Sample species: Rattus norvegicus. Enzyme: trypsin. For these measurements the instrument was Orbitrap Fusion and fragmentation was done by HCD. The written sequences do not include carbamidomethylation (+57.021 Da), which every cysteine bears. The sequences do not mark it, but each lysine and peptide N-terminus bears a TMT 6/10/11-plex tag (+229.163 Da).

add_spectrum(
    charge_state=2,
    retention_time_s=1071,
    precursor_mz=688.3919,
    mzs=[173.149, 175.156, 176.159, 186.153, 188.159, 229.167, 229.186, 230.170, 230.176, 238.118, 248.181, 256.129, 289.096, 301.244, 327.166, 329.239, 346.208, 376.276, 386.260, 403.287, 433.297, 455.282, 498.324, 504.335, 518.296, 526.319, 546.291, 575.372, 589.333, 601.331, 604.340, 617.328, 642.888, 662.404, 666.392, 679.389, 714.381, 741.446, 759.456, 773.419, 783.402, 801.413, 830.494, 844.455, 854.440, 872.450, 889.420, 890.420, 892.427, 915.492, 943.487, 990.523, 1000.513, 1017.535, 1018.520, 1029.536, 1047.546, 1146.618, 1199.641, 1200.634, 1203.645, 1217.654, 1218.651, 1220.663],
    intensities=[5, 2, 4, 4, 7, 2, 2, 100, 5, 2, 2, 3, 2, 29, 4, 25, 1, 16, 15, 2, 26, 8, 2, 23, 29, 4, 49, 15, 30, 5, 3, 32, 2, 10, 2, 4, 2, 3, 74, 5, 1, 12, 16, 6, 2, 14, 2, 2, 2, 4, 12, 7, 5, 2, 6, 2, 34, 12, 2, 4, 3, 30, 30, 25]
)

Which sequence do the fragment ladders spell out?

For precursor m/z 688.3919 and charge 2+: neutral mass 1374.769 Da.

Reading from the C-terminal end, the y series starts at water plus a proton (19.018):
y1 376.276: +357.258 = K(+229.16)
y2 433.297: +57.021 = G
y3 504.335: +71.038 = A
y4 575.372: +71.037 = A
y5 662.404: +87.032 = S
y6 759.456: +97.052 = P
y7 830.494: +71.038 = A
y8 990.523: +160.029 = C(+57.02)
y9 1047.546: +57.023 = G
Intact peptide (MH+) less the final y ion: 328.23 = V with the terminal +229.16

b series from the N-terminal end, starting value H+ (1.007):
b1 329.239: +328.232 = V with the terminal +229.16
b2 386.260: +57.021 = G
b3 546.291: +160.031 = C(+57.02)
b4 617.328: +71.037 = A
b5 714.381: +97.053 = P
b6 801.413: +87.032 = S
b7 872.450: +71.037 = A
b8 943.487: +71.037 = A
b9 1000.513: +57.026 = G
Step from the last b ion to MH+ less water: 357.25 = K(+229.16)

The sequence assigned to this spectrum is VGCAPSAAGK, and its computed mass is 1374.770 Da.

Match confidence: high
Annotated peaks:
m/z 230.170: cleaved tag
m/z 238.118: int. APS-H2O
m/z 256.129: int. APS
m/z 289.096: int. GCA
m/z 301.244: a1
m/z 327.166: int. APSA
m/z 329.239: b1
m/z 376.276: y1
m/z 386.260: b2
m/z 433.297: y2
m/z 504.335: y3
m/z 518.296: a3
m/z 546.291: b3
m/z 575.372: y4
m/z 589.333: a4
m/z 617.328: b4
m/z 662.404: y5
m/z 679.389: prec-H2O++
m/z 714.381: b5
m/z 741.446: y6-H2O
m/z 759.456: y6
m/z 773.419: a6
m/z 783.402: b6-H2O
m/z 801.413: b6
m/z 830.494: y7
m/z 844.455: a7
m/z 854.440: b7-H2O
m/z 872.450: b7
m/z 915.492: a8
m/z 943.487: b8
m/z 990.523: y8
m/z 1000.513: b9
m/z 1029.536: y9-H2O
m/z 1047.546: y9